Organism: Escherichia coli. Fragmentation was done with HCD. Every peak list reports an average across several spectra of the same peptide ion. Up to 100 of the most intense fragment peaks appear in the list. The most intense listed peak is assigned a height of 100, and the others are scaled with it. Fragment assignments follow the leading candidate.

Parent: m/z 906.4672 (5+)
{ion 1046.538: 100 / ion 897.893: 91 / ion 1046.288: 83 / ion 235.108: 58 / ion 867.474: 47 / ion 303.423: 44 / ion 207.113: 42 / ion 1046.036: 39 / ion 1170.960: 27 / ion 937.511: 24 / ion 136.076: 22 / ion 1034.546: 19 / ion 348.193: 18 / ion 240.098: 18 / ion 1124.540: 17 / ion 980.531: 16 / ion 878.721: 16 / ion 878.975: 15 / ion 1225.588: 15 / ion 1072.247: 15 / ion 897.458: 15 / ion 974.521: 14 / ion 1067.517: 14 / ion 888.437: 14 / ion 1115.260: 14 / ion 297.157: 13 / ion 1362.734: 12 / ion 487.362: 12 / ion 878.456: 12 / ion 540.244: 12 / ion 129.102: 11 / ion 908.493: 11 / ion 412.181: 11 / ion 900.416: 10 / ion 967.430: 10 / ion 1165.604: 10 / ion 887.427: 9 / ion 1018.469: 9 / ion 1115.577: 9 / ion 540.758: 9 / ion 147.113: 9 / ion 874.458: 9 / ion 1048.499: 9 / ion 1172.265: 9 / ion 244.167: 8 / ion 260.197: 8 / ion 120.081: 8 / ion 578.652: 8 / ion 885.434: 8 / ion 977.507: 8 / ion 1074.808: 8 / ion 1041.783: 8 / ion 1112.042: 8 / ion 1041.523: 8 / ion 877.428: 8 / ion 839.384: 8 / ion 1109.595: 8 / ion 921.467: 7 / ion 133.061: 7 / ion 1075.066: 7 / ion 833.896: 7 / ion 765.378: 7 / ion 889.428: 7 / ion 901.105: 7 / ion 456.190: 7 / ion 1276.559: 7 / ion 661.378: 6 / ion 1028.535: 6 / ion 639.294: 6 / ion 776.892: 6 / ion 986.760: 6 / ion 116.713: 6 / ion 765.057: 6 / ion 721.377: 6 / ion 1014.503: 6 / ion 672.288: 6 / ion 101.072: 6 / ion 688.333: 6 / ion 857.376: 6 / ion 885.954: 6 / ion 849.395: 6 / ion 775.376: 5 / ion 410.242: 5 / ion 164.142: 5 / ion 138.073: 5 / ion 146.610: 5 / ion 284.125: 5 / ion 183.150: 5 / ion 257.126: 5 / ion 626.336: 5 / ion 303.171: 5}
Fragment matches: 147.11 (y1+ +K); 260.20 (y2+ +L); 487.36 (y4+ +VK); 661.38 (y11++); 867.47 (y15++); 578.65 (y15+++); 908.49 (y24+++); 937.51 (y25+++ +S); 1034.55 (y27+++ +YQ); 1072.25 (y28+++ +L); 1170.96 (y31+++ +PAQ); 235.11 (b2+ +SF); 348.19 (b3+ +I); 887.43 (b8+); 1018.47 (b9+ +M); 129.10 (y1-H2O+); 207.11 (a2+); 284.13 (internal PGE); 297.16 (internal PAQ); 410.24 (internal PAQL); 412.18 (internal PGEQ); 540.24 (internal PGEQQ); 101.07 (imm Q); 120.08 (imm F); 136.08 (imm Y)
Likeliest peptide: SFIPGEQQMPAQLYQSPTGHELEIIPLSDISRFSEN[Deamidated]VKLK
Match probability: 90%
Mods: deamidation on N36; Molecular formula: C203H319N51O64S; Intensity explained: 32%; Cleavages seen: 13 of 39; Order taken from the database: S1-F2, P4-Q8, P10-Q12, Y14-Q15, P17-I25, P26-D29, I30-N36, V37-K38